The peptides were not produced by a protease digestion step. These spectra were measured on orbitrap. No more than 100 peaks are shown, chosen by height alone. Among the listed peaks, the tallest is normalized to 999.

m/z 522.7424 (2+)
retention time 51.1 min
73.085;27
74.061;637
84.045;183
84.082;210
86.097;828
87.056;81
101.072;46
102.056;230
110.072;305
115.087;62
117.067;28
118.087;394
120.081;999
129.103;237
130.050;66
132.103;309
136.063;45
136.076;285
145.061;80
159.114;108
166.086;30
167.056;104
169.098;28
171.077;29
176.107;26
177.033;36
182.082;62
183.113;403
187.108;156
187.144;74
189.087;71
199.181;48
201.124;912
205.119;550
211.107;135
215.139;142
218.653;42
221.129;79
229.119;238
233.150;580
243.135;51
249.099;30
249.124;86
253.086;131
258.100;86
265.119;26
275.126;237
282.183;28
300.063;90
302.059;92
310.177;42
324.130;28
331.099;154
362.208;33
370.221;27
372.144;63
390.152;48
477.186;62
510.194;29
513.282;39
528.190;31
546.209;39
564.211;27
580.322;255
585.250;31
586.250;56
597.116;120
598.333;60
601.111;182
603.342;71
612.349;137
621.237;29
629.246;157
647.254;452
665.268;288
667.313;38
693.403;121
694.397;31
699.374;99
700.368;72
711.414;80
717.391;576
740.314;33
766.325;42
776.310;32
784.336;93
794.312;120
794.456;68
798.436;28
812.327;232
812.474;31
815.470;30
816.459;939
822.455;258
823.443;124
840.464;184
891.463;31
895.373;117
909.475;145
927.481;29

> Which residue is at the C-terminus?
Leucine or isoleucine, written L/I.

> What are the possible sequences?
HHDSSTFTL [0.99]

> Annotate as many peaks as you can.
74.061 T immonium, 86.097 L/I immonium, 110.072 H immonium, 120.081 F immonium, 132.103 y1, 215.139 y2-H2O, 233.150 y2, 275.126 b2, 324.130 b6-H2O^2+, 362.208 y3-H2O, 372.144 b3-H2O, 390.152 b3, 477.186 b4, 546.209 b5-H2O, 564.211 b5, 647.254 b6-H2O, 665.268 b6, 784.336 a7, 794.312 b7-H2O, 812.327 b7, 895.373 b8-H2O
Likely also present: EVVNRIESV/2 at m/z 522.79, with 118.087 y1, 205.119 y2, 229.119 b2, 598.333 b5, 711.414 b6, 717.391 y6, 816.459 y7, 840.464 b7